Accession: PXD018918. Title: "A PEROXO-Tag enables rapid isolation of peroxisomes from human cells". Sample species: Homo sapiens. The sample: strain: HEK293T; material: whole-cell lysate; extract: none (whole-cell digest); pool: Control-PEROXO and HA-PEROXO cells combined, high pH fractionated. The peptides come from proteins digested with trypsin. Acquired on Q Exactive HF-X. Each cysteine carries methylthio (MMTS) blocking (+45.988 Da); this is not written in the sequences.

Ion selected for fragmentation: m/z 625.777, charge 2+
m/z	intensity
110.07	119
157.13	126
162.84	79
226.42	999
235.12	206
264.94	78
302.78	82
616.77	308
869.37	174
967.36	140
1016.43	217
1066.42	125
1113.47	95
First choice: HPFPCPTSYR (90%)
Modifications: only the fixed ones
Theoretical neutral mass: 1249.5372 Da
Bonds covered: 3 of 9
Neutral mass: 1249.539 Da
Order not shown by the fragments: P4-R10
Fragment ions: {"869.37": "y7", "1016.43": "y8", "1113.47": "y9", "235.12": "b2", "616.77": "parent-H2O++", "110.07": "Imm-H"}